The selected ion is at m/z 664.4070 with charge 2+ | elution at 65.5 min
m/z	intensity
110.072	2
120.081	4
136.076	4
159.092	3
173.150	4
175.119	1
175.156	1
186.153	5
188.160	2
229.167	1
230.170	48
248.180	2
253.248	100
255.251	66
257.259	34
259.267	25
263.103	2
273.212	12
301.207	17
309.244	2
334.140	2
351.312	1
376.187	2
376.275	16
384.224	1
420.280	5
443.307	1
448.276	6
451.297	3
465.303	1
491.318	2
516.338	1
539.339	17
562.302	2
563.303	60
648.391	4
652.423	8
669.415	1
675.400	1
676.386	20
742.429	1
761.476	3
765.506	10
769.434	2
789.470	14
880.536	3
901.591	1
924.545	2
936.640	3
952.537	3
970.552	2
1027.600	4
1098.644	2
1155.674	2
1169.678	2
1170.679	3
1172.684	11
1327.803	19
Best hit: [TMT6plex]-AFDLLYK[TMT6plex] (confidence 99%)
Mods: a TMT 6/10/11-plex tag on the N-terminus and a TMT 6/10/11-plex tag on K7 | Chemical formula: C59[13C]8H104N10[15N]2O15 | Matched intensity: 49% | Bonds covered: 6 of 6 | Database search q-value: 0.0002 | Neutral mass: 1326.799 Da | Residues whose order the peaks leave open: none
Fragment ions: 563.303: b3, 230.170: whole tag, 676.386: b4, 1327.803: precursor, 539.339: y2, 301.207: b1, 376.275: y1, 789.470: b5, 273.212: a1, 765.506: y4, 652.423: y3, 448.276: b2, 420.280: a2, 1027.600: y6, 120.081: imm F, 136.076: imm Y, 648.391: a4, 880.536: y5, 761.476: a5, 952.537: b6, 376.187: int. FDL, 924.545: a6

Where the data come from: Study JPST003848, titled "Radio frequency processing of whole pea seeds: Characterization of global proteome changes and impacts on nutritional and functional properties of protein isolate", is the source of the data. The sample analysed here came from Lathyrus oleraceus subsp. oleraceus. Proteins were digested with trypsin. Run on Q Exactive.